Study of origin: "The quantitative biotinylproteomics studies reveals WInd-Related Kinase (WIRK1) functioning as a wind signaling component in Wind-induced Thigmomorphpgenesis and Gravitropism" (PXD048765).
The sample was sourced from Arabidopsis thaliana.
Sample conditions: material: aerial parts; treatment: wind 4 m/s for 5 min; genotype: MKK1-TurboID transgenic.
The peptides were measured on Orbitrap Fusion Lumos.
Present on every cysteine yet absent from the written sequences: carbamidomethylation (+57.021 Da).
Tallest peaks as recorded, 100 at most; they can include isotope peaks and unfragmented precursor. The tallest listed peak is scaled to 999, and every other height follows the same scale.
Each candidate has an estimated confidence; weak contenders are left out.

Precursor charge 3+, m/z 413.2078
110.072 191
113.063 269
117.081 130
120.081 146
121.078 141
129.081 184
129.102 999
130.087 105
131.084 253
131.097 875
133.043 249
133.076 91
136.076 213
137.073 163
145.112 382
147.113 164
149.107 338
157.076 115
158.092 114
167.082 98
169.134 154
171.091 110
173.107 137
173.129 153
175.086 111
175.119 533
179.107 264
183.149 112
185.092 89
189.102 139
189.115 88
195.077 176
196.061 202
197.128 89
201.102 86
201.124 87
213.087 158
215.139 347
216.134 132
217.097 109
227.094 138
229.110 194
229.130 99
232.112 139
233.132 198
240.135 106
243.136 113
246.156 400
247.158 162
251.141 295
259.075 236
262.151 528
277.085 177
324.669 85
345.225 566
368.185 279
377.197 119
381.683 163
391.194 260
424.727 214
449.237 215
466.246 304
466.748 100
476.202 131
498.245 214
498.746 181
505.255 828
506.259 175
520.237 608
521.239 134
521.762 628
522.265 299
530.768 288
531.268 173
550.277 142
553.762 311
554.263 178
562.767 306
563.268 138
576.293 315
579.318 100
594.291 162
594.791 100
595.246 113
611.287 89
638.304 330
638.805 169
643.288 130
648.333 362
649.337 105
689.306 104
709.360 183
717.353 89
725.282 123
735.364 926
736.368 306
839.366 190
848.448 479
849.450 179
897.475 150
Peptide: IEM(+15.99)LSKEESR, very high, 99%
Monoisotopic mass: 1236.6020 Da; Precursor mass error: -0.3 ppm; Cleavages seen: 9 of 9; Observed mass: 1236.602 Da
Identified fragments:
  175.119 y1
  262.151 y2
  391.194 y3
  520.237 y4
  648.333 y5
  324.669 y5²⁺
  735.364 y6
  368.185 y6²⁺
  848.448 y7
  424.727 y7²⁺
  498.245 y8²⁺
  562.767 y9²⁺
  243.136 b2
  158.092 y1-NH3
  717.353 y6-H2O
  466.246 y8-CH4SO²⁺
  530.768 y9-CH4SO²⁺
  553.762 y9-H2O²⁺
  215.139 a2
  466.748 y8-CH4SO²⁺ 13C
  498.746 y8²⁺ 13C
  521.239 y4 13C
  531.268 y9-CH4SO²⁺ 13C
  554.263 y9-H2O²⁺ 13C
  563.268 y9²⁺ 13C
  649.337 y5 13C
  736.368 y6 13C
  849.450 y7 13C